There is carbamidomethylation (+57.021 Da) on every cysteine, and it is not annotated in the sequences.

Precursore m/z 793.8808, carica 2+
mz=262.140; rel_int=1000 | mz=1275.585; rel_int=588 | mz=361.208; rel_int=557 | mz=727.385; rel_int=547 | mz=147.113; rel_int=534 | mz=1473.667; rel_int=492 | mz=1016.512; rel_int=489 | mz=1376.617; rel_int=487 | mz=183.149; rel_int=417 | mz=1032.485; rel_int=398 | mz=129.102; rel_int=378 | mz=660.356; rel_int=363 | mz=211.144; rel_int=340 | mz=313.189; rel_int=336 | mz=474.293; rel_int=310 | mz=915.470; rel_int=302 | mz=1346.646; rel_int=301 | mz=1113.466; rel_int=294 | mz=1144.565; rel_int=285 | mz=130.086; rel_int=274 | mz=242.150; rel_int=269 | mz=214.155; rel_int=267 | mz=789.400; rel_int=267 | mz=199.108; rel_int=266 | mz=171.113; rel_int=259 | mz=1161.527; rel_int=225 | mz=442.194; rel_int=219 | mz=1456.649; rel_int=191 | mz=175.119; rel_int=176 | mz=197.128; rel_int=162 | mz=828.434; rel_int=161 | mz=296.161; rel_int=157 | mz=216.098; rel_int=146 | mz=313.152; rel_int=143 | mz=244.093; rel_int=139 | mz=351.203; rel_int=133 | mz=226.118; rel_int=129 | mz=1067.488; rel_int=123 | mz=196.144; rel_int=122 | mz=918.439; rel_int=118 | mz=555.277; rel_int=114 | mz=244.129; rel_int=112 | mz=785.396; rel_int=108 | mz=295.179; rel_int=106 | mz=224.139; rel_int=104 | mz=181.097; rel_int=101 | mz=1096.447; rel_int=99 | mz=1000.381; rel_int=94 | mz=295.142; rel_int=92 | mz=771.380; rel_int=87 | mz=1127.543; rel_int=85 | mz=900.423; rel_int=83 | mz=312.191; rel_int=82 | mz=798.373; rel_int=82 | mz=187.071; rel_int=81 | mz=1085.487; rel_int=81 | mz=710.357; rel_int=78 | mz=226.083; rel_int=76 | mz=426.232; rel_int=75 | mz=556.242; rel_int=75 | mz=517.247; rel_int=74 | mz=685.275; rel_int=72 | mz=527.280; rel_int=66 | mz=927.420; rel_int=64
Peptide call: LPTNENEEGEIVDK
Probability: 99%
Mods: none | Chemical formula: C66H107N17O28 | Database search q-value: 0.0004 | Neutral mass: 1585.747 Da | Residues whose order the peaks leave open: G9-E10
Peak annotations: 129.102 = y1-H2O, 130.086 = y1-NH3, 147.113 = y1, 171.113 = internal PT-CO, 181.097 = internal PT-H2O, 183.149 = a2, 187.071 = internal EG, 199.108 = internal PT, 211.144 = b2, 216.098 = internal TN, 226.083 = internal NE-H2O, 244.093 = internal NE, 244.129 = y2-H2O, 262.140 = y2, 295.142 = internal PTN-H2O, 312.191 = b3, 313.152 = internal PTN, 361.208 = y3, 426.232 = b4, 442.194 = internal PTNE, 474.293 = y4, 527.280 = a5, 555.277 = b5, 660.356 = y6, 685.275 = internal PTNENE, 789.400 = y7, 900.423 = y8-H2O, 918.439 = y8, 1032.485 = y9, 1096.447 = b10-NH3, 1113.466 = b10, 1161.527 = y10, 1376.617 = y12, 1456.649 = y13-NH3, 1473.667 = y13

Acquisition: Species in the dataset: Spodoptera frugiperda and Trichoplusia ni. Experimental condition: strain: Sf21; material: cells; extract: tryptic peptides, high pH reversed-phase prefractionated; method: MaxQuant Andromeda peak list, HCD FTMS. Digestion was done with trypsin. Processing: isotope clusters collapsed and converted to charge 1; other peaks left as measured.